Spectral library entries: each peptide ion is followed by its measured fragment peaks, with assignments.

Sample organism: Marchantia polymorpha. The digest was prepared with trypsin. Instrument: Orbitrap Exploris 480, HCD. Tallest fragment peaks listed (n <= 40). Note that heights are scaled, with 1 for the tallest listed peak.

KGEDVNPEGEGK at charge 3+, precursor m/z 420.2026
129.1021,0.95 (y1-H2O)
130.0862,0.32 (y1-NH3)
136.0754,0.29
147.1124,0.40 (y1)
164.2838,0.11
169.0973,0.12 (b2-NH3)
177.4092,0.13
181.0969,0.13
186.1235,0.20 (b2)
187.0708,0.13 (internal GE)
187.1431,0.12
199.1078,0.21
204.1340,0.52 (y2)
237.1343,0.15
244.2834,0.14
246.1812,0.17
253.0929,0.13
299.6438,0.16 (y6-H2O²⁺)
308.6502,0.66 (y6²⁺)
315.1657,0.38 (b3)
329.1930,0.19
384.1860,0.24
390.1975,0.66 (y4)
397.2541,0.13
407.1732,0.12
412.1812,0.14 (b4-H2O)
413.1674,0.30 (b4-NH3)
430.1924,0.83 (b4)
501.2292,0.37 (y5-H2O)
501.2672,0.29 (a5)
519.2396,0.46 (y5)
520.1093,0.13
529.2620,0.53 (b5)
580.2726,0.16
612.3630,0.13
616.2927,1.00 (y6)
626.2763,0.20 (b6-NH3)
643.3038,0.28 (b6)
973.2785,0.13
1081.4150,0.13
Estimated confidence: high

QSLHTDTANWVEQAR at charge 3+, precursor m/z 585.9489
130.0649,0.34
132.0806,0.06
159.0914,0.97 (imm. W)
170.0599,0.05
175.1187,0.19 (y1)
229.1293,0.06 (y2-NH3)
240.0977,0.05
246.1556,0.06 (y2)
273.1342,0.06
284.1023,0.06
332.6542,0.05 (b6-H2O²⁺)
357.1885,0.05 (y3-NH3)
374.1781,0.05
374.2140,0.21 (y3)
383.1787,0.05 (b7-H2O²⁺)
386.1916,0.05 (y6-NH3²⁺)
421.2182,0.06
448.2292,0.05 (b4-H2O)
449.2125,0.08 (b4-NH3)
485.2469,0.09 (y4-H2O)
503.2562,1.00 (y4)
528.7253,0.06
550.2604,0.05 (b5-NH3)
574.6044,0.05
602.3244,0.73 (y5)
665.2896,0.10 (b6-NH3)
748.3256,0.09
765.3495,0.06 (b7-H2O)
766.3373,0.07 (b7-NH3)
783.3616,0.06 (b7)
788.4035,0.26 (y6)
819.3637,0.05
836.3889,0.07 (b8-H2O)
837.3781,0.07 (b8-NH3)
854.3981,0.09 (b8)
902.4478,0.12 (y7)
923.4229,0.05
950.4309,0.10 (b9-H2O)
951.4199,0.20 (b9-NH3)
968.4420,0.18 (b9)
Estimated confidence: high